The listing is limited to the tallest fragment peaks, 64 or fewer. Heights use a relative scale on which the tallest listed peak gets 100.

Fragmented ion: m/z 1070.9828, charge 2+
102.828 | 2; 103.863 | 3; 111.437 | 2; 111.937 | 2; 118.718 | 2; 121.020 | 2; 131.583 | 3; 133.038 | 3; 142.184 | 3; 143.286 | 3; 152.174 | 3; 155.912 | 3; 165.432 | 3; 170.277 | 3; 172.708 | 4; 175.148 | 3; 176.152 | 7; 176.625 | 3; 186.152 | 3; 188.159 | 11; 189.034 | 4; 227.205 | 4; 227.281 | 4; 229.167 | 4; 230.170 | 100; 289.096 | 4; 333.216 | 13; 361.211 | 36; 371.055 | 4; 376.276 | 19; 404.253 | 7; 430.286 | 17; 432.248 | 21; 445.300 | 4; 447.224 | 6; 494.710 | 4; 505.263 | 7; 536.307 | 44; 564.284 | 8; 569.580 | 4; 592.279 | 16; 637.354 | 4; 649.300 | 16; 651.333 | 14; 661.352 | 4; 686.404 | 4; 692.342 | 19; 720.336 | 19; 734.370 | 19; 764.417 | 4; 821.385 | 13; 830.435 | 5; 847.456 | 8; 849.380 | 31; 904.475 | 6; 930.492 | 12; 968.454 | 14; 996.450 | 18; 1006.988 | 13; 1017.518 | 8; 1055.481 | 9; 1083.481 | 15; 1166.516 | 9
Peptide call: [+229.1629]-MAC[+57.0215]GAEFSM[+15.9949]IM[+15.9949]DC[+57.0215]K[+229.1629] (confidence 0.98)
Modified residues: a TMT 6/10/11-plex tag on the N-terminus, carbamidomethylation on C3, oxidation on M9, oxidation on M11, carbamidomethylation on C13 and a TMT 6/10/11-plex tag on K14
Molecular formula: C82[13C]8H147N19[15N]2O28S5
Theoretical neutral mass: 2139.9537 Da
Intensity explained: 71%
Cleavages seen: 11 of 13
Species: Homo sapiens
Observed mass: 2139.951 Da
Residues whose order the peaks leave open: M9-M11
Ions assigned:
102.828 | 2 (unassigned); 103.863 | 3 (unassigned); 111.437 | 2 (unassigned); 111.937 | 2 (unassigned); 118.718 | 2 (unassigned); 121.020 | 2 (unassigned); 131.583 | 3 (unassigned); 133.038 | 3 (unassigned); 142.184 | 3 (unassigned); 143.286 | 3 (unassigned); 152.174 | 3 (unassigned); 155.912 | 3 (unassigned); 165.432 | 3 (unassigned); 170.277 | 3 (unassigned); 172.708 | 4 (unassigned); 175.148 | 3 (unassigned); 176.152 | 7 (unassigned); 176.625 | 3 (unassigned); 186.152 | 3 (unassigned); 188.159 | 11 (unassigned); 189.034 | 4 (unassigned); 227.205 | 4 (unassigned); 227.281 | 4 (unassigned); 229.167 | 4 (unassigned); 230.170 | 100 (tag ion); 289.096 | 4 (int AC[+57.0215]G); 333.216 | 13 (a1); 361.211 | 36 (b1); 371.055 | 4 (unassigned); 376.276 | 19 (y1); 404.253 | 7 (a2); 430.286 | 17 (unassigned); 432.248 | 21 (b2); 445.300 | 4 (unassigned); 447.224 | 6 (unassigned); 494.710 | 4 (unassigned); 505.263 | 7 (unassigned); 536.307 | 44 (y2); 564.284 | 8 (a3); 569.580 | 4 (unassigned); 592.279 | 16 (b3); 637.354 | 4 (unassigned); 649.300 | 16 (b4); 651.333 | 14 (y3); 661.352 | 4 (unassigned); 686.404 | 4 (unassigned); 692.342 | 19 (a5); 720.336 | 19 (b5); 734.370 | 19 (y4-CH4SO); 764.417 | 4 (unassigned); 821.385 | 13 (a6); 830.435 | 5 (unassigned); 847.456 | 8 (y5-CH4SO); 849.380 | 31 (b6); 904.475 | 6 (unassigned); 930.492 | 12 (unassigned); 968.454 | 14 (a7); 996.450 | 18 (b7); 1006.988 | 13 (unassigned); 1017.518 | 8 (unassigned); 1055.481 | 9 (a8); 1083.481 | 15 (b8); 1166.516 | 9 (b9-CH4SO)

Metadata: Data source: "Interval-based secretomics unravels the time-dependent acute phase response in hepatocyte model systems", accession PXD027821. Source organism: Homo sapiens. The sample: material: secretome (cell culture supernatant). Proteins were proteolysed with trypsin. The spectra were recorded on Q Exactive.